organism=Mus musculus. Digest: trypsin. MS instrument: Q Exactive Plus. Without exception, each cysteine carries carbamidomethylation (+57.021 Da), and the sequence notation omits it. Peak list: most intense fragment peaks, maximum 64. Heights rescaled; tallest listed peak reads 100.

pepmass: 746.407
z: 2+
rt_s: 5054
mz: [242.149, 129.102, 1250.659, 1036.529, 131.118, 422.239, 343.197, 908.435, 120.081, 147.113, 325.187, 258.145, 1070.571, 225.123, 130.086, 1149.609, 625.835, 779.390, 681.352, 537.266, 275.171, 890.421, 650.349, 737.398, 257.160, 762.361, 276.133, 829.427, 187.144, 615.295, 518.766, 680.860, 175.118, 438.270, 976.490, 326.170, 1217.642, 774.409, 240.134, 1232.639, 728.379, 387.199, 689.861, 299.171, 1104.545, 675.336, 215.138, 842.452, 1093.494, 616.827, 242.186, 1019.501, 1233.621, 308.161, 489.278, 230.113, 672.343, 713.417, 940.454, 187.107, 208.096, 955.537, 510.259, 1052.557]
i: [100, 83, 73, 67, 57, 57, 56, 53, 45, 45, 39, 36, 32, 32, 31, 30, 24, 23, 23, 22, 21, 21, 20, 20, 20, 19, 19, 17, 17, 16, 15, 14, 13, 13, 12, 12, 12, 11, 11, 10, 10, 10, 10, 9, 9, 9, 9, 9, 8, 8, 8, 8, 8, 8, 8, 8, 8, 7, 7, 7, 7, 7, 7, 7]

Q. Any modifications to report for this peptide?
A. None to report.

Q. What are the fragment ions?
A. 242.149 b2+, 129.102 y1-H2O+, 1250.659 y10+, 1036.529 y8+, 422.239 y3+, 343.197 b3+, 908.435 y7+, 120.081 immonium F, 147.113 y1+, 325.187 b3-H2O+, 258.145 y2-NH3+, 1070.571 b9+, 225.123 b2-NH3+, 130.086 y1-NH3+, 1149.609 y9+, 625.835 y10++, 779.390 y6+, 681.352 y11-NH3++, 537.266 y4+, 275.171 y2+, 890.421 y7-H2O+, 650.349 y5+, 737.398 prec-H2O++, 257.160 y2-H2O+, 762.361 y6-NH3+, 276.133 internal FQ, 187.144 internal TL-CO, 518.766 y8++, 680.860 y11-H2O++, 438.270 b4-H2O+, 326.170 b3-NH3+, 1217.642 b10+, 1232.639 y10-H2O+, 689.861 y11++, 215.138 internal TL, 842.452 b7+, 616.827 y10-H2O++, 242.186 internal LK, 1019.501 y8-NH3+, 1233.621 y10-NH3+, 230.113 internal QT, 713.417 b6+, 955.537 b8+, 510.259 y8-NH3++, 1052.557 b9-H2O+

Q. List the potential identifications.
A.
1) LQTLKEELDFQK	99%

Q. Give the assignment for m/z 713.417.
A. The ion observed at m/z 713.417 is b6+. It represents the first 6 residues (LQTLKE), charge 1+.

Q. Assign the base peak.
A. Identity of m/z 242.149: b2+ - the first 2 residues (LQ), charge 1+.